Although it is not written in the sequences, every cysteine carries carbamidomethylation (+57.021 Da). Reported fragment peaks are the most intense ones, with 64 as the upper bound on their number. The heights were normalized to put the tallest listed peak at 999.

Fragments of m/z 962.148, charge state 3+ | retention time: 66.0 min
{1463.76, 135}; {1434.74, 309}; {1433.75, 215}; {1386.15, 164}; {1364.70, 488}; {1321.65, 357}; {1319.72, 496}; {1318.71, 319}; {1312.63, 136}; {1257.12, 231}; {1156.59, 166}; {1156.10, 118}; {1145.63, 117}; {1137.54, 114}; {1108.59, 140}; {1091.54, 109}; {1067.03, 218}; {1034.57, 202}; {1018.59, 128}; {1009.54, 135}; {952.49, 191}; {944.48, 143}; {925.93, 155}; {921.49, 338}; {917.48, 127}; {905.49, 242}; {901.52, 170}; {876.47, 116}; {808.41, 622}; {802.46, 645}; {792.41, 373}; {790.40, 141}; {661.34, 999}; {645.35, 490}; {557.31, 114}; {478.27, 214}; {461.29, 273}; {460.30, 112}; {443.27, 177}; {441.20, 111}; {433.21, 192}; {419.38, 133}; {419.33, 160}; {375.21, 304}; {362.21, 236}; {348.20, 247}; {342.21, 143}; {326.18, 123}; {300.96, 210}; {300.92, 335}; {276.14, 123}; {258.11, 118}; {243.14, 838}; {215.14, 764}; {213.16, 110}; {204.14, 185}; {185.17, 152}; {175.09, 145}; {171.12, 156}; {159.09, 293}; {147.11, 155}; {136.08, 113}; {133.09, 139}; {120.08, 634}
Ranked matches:
1. IEESDM[Oxidation]YLRPDLDSWLIFPWGTGK (weak)
2. IEESDMYLRPDLDSWLIFPW[Oxidation]GTGK (very weak)
Protein match: Glutamine synthetase (glnA, A0AAW9JX88) | Residues: 63-86 | Protein's organism: Carnobacterium maltaromaticum
Assignments under the best match:
imm F 120.08
imm Y 136.08
y1 147.11
imm W 159.09
y2 204.14
a2 215.14
b2 243.14
int. PDL 326.18
y4 362.21
b4-H2O 441.20
y6 645.35
y7 792.41
y8 905.49
y16²⁺ 944.48
y9 1018.59
y19²⁺ 1156.10
y21²⁺ 1257.12
y22-H2O²⁺ 1312.63
y22²⁺ 1321.65
y23²⁺ 1386.15

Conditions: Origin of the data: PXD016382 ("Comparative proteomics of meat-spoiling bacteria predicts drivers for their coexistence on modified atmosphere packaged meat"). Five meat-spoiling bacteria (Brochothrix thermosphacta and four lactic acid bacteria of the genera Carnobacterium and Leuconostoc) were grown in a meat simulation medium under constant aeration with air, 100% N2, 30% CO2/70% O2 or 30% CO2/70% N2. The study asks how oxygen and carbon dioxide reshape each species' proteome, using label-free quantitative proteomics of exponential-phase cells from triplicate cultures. The sample: material: bacterial cells; medium: meat simulation medium; time: exponential growth phase. Protein cleavage by trypsin. The peptide ions were fragmented by HCD; the mass spectrometer was Q Exactive HF-X.